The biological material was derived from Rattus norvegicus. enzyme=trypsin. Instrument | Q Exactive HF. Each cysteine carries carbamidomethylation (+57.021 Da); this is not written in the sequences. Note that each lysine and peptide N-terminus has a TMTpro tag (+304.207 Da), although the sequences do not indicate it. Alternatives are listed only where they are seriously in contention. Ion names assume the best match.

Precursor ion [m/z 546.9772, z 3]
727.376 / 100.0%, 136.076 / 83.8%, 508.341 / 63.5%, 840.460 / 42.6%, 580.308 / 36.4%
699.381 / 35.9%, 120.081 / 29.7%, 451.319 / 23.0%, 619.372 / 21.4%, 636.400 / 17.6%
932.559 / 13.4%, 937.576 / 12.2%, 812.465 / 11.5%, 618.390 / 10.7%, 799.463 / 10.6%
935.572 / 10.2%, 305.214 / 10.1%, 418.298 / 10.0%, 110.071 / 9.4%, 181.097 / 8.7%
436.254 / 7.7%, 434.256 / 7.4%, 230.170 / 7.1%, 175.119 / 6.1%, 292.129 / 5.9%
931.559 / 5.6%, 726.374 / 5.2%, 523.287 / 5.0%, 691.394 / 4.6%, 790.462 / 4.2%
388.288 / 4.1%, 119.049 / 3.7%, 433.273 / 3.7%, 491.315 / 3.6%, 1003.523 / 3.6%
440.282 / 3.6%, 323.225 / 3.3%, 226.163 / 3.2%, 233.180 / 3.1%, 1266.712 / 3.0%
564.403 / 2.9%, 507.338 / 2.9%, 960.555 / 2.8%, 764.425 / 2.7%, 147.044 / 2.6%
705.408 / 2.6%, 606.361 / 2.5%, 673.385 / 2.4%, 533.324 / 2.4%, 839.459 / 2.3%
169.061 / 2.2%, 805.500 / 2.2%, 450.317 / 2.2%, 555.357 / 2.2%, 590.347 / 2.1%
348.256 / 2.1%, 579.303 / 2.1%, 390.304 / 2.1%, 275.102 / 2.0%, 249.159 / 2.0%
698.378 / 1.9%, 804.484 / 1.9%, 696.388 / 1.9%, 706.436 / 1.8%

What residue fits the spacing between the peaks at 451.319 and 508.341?
For a gap of 57.022, the match is glycine (G), with residue mass 57.021.

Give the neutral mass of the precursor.
The calculation (m/z − 1.00728) × 3 returns 1637.910 Da.

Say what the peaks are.
- 451.32: y1 +K
- 226.16: y1++
- 508.34: y2 +G
- 636.40: y3 +Q
- 799.46: y4 +Y
- 436.25: b1 +M
- 523.29: b2 +S
- 580.31: b3 +G
- 727.38: b4 +F
- 840.46: b5 +I
- 1003.52: b6 +Y
- 491.32: y2-NH3
- 618.39: y3-H2O
- 619.37: y3-NH3
- 699.38: a4
- 812.47: a5
- 292.13: internal YQ
- 120.08: F immonium
- 136.08: Y immonium
- 305.21: tag ion

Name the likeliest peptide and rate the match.
  MSGFIYQGK (confident, 99%)